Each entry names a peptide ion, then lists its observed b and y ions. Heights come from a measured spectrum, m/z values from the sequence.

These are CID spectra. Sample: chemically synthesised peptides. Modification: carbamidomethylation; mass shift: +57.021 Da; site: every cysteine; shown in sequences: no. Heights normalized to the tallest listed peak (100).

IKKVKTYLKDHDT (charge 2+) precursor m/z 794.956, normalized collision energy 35
242.186/5.9 b2
370.281/3.9 b3
372.151/9.4 y3
469.350/12.8 b4
487.178/6.6 y4
487.823/1.9 b8²⁺
560.785/2.7 y9²⁺
597.445/4.4 b5
615.273/21.8 y5
674.367/26.7 y11²⁺
677.914/35.8 b11²⁺
698.492/10.7 b6
728.357/23.9 y6
735.427/100.0 b12²⁺
738.414/6.6 y12²⁺
861.556/7.7 b7
891.421/7.9 y7
974.640/18.7 b8
992.468/15.7 y8
1102.735/15.1 b9
1120.563/17.6 y9
1217.762/13.9 b10
1219.632/17.4 y10
1347.727/13.6 y11

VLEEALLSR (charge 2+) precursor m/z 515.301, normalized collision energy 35
175.119/49.2 y1
213.160/28.3 b2
262.151/37.2 y2
280.182/1.3 y5²⁺
342.202/10.2 b3
344.703/2.3 y6²⁺
375.235/31.2 y3
409.224/11.9 y7²⁺
465.766/12.0 y8²⁺
471.245/15.8 b4
488.319/99.7 y4
542.282/11.2 b5
559.356/23.0 y5
655.366/22.0 b6
688.399/34.1 y6
768.450/40.6 b7
817.441/100.0 y7
855.482/13.7 b8
930.525/5.3 y8

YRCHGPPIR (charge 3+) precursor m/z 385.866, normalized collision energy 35
144.605/0.4 y2²⁺
175.119/33.4 y1
193.132/1.7 y3²⁺
240.605/3.0 b3²⁺
241.658/29.7 y4²⁺
270.169/16.1 y5²⁺
288.203/6.6 y2
309.134/28.8 b4²⁺
337.645/100.0 b5²⁺
338.698/9.0 y6²⁺
385.256/0.6 y3
386.171/1.4 b6²⁺
418.713/6.3 y7²⁺
434.698/13.2 b7²⁺
480.202/11.9 b3
482.309/62.1 y4
491.240/18.9 b8²⁺
496.764/33.3 y8²⁺
539.330/36.6 y5
617.261/31.8 b4
674.283/13.9 b5
676.389/2.8 y6
836.420/0.4 y7

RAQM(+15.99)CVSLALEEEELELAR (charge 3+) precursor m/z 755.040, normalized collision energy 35
228.146/0.3 b2
244.645/0.2 y4²⁺
246.156/21.2 y2
252.123/0.7 b4²⁺
301.187/2.7 y5²⁺
332.139/1.0 b5²⁺
356.204/1.4 b3
359.240/44.1 y3
381.673/1.5 b6²⁺
425.189/1.3 b7²⁺
430.230/0.7 y7²⁺
481.731/4.1 b8²⁺
488.283/79.6 y4
503.239/3.2 b4
517.250/34.8 b9²⁺
559.272/5.0 y9²⁺
573.792/27.6 b10²⁺
601.367/25.1 y5
615.814/8.2 y10²⁺
638.313/29.2 b11²⁺
651.333/3.6 y11²⁺
663.270/2.3 b5
702.834/16.4 b12²⁺
707.875/0.2 y12²⁺
730.409/23.3 y6
762.339/2.5 b6
767.355/2.9 b13²⁺
831.877/43.3 b14²⁺
849.371/2.3 b7
859.452/22.0 y7
888.419/84.0 b15²⁺
954.458/43.1 y16²⁺
962.455/7.9 b8
988.495/25.0 y8
1009.482/100.0 b17²⁺
1018.487/2.1 y17²⁺
1033.492/13.0 b9
1054.006/0.4 y18²⁺
1117.537/16.5 y9
1146.576/6.6 b10
1230.621/5.2 y10
1275.618/2.4 b11
1301.658/1.2 y11
1404.661/0.6 b12
1414.742/0.4 y12
1533.704/0.4 b13

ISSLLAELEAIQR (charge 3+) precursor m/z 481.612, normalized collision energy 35
152.092/3.0 y2²⁺
175.119/20.4 y1
201.123/15.0 b2
244.153/13.8 y4²⁺
288.155/10.3 b3
303.178/27.5 y2
308.674/17.2 y5²⁺
365.216/14.1 y6²⁺
401.239/60.6 b4
416.262/73.9 y3
429.738/63.5 y7²⁺
465.256/100.0 y8²⁺
487.299/30.2 y4
514.324/54.8 b5
521.798/3.3 y9²⁺
578.340/6.3 y10²⁺
585.361/32.3 b6
616.341/63.0 y5
665.372/27.8 y12²⁺
714.403/22.8 b7
729.425/15.5 y6
827.487/5.4 b8
858.468/0.5 y7
929.505/2.6 y8
956.530/12.5 b9
1027.567/16.7 b10
1140.651/1.1 b11

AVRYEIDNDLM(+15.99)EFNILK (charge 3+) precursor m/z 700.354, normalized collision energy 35
244.166/4.8 y4²⁺
260.197/18.8 y2
310.164/3.3 b5²⁺
327.214/6.5 b3
373.281/11.5 y3
382.221/1.7 y6²⁺
424.219/7.0 b7²⁺
455.739/15.4 y7²⁺
481.241/5.3 b8²⁺
487.324/24.6 y4
490.277/5.7 b4
512.281/30.6 y8²⁺
538.754/53.0 b9²⁺
569.794/32.8 y9²⁺
595.296/35.2 b10²⁺
619.320/17.3 b5
626.816/15.8 y10²⁺
634.392/45.1 y5
668.814/51.2 b11²⁺
684.329/27.8 y11²⁺
732.404/25.1 b6
733.335/30.7 b12²⁺
740.871/7.6 y12²⁺
763.435/57.8 y6
805.393/10.1 y13²⁺
806.869/14.2 b13²⁺
847.431/19.2 b7
863.891/30.7 b14²⁺
886.924/9.0 y14²⁺
910.470/100.0 y7
920.433/92.0 b15²⁺
961.474/12.5 b8
964.975/3.5 y15²⁺
976.975/85.5 b16²⁺
1014.509/3.5 y16²⁺
1023.554/12.9 y8
1076.501/35.0 b9
1138.581/11.0 y9
1189.585/11.0 b10
1252.624/25.0 y10
1336.620/2.1 b11
1367.651/1.1 y11
1465.663/0.8 b12